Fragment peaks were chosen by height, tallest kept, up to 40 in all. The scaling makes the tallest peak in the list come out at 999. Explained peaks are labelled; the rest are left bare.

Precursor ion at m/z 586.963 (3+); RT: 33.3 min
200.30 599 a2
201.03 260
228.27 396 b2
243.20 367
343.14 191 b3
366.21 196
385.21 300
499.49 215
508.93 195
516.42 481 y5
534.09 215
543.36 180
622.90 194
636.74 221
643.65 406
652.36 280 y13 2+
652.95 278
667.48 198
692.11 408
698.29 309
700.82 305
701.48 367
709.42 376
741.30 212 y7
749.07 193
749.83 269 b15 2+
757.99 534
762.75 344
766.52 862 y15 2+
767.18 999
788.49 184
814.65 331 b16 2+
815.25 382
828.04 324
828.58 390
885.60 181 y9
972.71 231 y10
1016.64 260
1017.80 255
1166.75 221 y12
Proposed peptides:
  NIDLHGHSSGPKPSAEL (near certain, 99%)
Modifications: none | Calculated monoisotopic mass: 1757.8697 Da | Explained intensity: 32% | Bond coverage: 10 of 16 | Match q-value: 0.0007 | Precursor neutral mass: 1757.867 Da | Specificity: one end was not made by the enzyme | Residues whose order the peaks leave open: N1-I2, G6-H7, S9-G10, P11-K12, P13-A15

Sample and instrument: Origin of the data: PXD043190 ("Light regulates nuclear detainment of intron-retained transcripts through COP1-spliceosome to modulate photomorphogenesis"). Material from Arabidopsis thaliana was analysed. Sample details: genotype: DCS4 overexpression (Flag tag); treatment: immunoprecipitation bait DCS4 (Flag tag). The protease used was trypsin. Acquisition: HCD on Orbitrap Fusion. The fragment scans are low resolution (about ±0.5 m/z).